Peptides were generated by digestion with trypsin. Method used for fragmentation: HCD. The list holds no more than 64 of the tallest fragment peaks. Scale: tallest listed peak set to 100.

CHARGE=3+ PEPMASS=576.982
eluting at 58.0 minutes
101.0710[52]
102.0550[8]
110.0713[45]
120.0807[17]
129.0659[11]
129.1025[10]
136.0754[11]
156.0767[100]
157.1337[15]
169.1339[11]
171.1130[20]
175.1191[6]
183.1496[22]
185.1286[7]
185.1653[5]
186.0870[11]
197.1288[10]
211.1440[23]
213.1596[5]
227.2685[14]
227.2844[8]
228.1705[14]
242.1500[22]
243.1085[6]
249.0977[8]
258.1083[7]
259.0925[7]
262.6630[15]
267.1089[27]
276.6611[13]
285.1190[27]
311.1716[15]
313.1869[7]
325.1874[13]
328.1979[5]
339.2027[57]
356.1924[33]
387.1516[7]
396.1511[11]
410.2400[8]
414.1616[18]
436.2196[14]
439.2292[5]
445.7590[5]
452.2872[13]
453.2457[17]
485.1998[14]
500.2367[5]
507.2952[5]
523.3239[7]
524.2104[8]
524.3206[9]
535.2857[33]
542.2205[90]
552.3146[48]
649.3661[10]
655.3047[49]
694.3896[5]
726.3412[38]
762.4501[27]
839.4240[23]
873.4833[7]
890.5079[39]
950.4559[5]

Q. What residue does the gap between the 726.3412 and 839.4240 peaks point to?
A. The gap equals 113.0828 and corresponds to leucine or isoleucine (L/I), which has a residue mass of 113.0841.

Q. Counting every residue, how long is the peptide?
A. 17 residues in total.

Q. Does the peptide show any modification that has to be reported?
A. No modification to report.

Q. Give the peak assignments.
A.
| m/z | ion |
|---|---|
| 101.0710 | immonium Q |
| 102.0550 | immonium E |
| 110.0713 | immonium H |
| 129.0659 | int(GA) |
| 156.0767 | y(1) |
| 157.1337 | int(LA-CO) |
| 169.1339 | int(PV-CO) |
| 171.1130 | b(2) |
| 183.1496 | int(PL-CO) |
| 185.1286 | int(LA) |
| 186.0870 | int(AN) |
| 197.1288 | int(PV) |
| 211.1440 | int(PL) |
| 242.1500 | b(3) |
| 243.1085 | int(GAN) |
| 258.1083 | int(GAE) |
| 259.0925 | int(EE) |
| 267.1089 | y(2)-H2O |
| 285.1190 | y(2) |
| 311.1716 | int(NPV) |
| 313.1869 | int(QLA) |
| 328.1979 | a(4) |
| 339.2027 | int(PLQ) |
| 356.1924 | b(4) |
| 387.1516 | int(GAEE) |
| 396.1511 | y(3)-H2O |
| 414.1616 | y(3) |
| 436.2196 | b(5)-NH3 |
| 452.2872 | int(PLQL) |
| 453.2457 | b(5) |
| 485.1998 | y(4) |
| 523.3239 | int(PLQLA) |
| 524.2104 | y(5)-H2O |
| 524.3206 | a(6) |
| 535.2857 | b(6)-NH3 |
| 542.2205 | y(5) |
| 552.3146 | b(6) |
| 649.3661 | b(7) |
| 655.3047 | y(6) |
| 726.3412 | y(7) |
| 762.4501 | b(8) |
| 839.4240 | y(8) |
| 873.4833 | b(9)-NH3 |
| 890.5079 | b(9) |
| 950.4559 | y(9)-NH3 |

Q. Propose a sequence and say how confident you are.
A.
1. LGANPVPLQLAIGAEEH (99%)

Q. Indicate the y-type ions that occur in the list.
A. y1, y2, y3, y4, y5, y6, y7 and y8.

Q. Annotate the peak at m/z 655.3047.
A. m/z 655.3047: y(6), the last 6 residues (IGAEEH), charge 1+.

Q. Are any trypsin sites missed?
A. The peptide contains none.

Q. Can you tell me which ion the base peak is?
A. At m/z 156.0767 the ion is y(1), which denotes the last residue (H), charge 1+.